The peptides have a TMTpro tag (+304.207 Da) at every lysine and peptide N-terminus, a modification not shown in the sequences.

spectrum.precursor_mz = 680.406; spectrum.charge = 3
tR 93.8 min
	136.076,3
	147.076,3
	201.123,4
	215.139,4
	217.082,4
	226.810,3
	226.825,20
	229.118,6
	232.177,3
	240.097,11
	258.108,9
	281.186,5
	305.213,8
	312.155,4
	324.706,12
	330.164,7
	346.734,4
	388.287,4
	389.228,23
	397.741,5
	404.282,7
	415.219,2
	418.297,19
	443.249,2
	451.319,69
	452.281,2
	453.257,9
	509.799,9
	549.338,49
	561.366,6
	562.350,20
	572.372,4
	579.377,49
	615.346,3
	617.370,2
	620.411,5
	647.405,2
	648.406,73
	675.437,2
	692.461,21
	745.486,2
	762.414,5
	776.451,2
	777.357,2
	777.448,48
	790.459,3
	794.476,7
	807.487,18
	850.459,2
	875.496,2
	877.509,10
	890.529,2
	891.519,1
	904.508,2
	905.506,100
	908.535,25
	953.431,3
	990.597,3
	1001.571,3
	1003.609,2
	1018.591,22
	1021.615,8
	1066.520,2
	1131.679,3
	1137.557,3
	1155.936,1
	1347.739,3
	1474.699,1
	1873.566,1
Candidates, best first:
  LMVEQILTDLQK - 99%
Modifications: only the fixed ones | Elemental formula: C79[13C]14H161N17[15N]4O26S | Share of listed intensity explained: 79% | Cleavages seen: 11 of 11
Peak assignments:
201.123 → internal VE-CO
215.139 → internal LT
217.082 → internal TD
229.118 → internal VE
240.097 → internal EQ-H2O
258.108 → internal EQ
305.213 → tag ion
312.155 → internal LTD-H2O
330.164 → internal LTD
346.734 → y3^2+
418.297 → b1
443.249 → internal ILTD
451.319 → y1
549.338 → b2
561.366 → y2-H2O
562.350 → y2-NH3
579.377 → y2
620.411 → a3
648.406 → b3
675.437 → y3-NH3
692.461 → y3
777.448 → b4
790.459 → y4-NH3
807.487 → y4
877.509 → a5
890.529 → y5-H2O
905.506 → b5
908.535 → y5
990.597 → a6
1001.571 → b6-NH3
1003.609 → y6-H2O
1018.591 → b6
1021.615 → y6
1131.679 → b7
1347.739 → b9
Apparently also in the isolation window: VPAYDPEAVAEHAIGMMMTLNR, 4+, precursor 680.84. Ions: b3 572.372, b5 850.459, y8 953.431, y9 1066.520, y10 1137.557, y13 1474.699

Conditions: The digesting enzyme was trypsin. For these measurements the instrument was Orbitrap Fusion Lumos.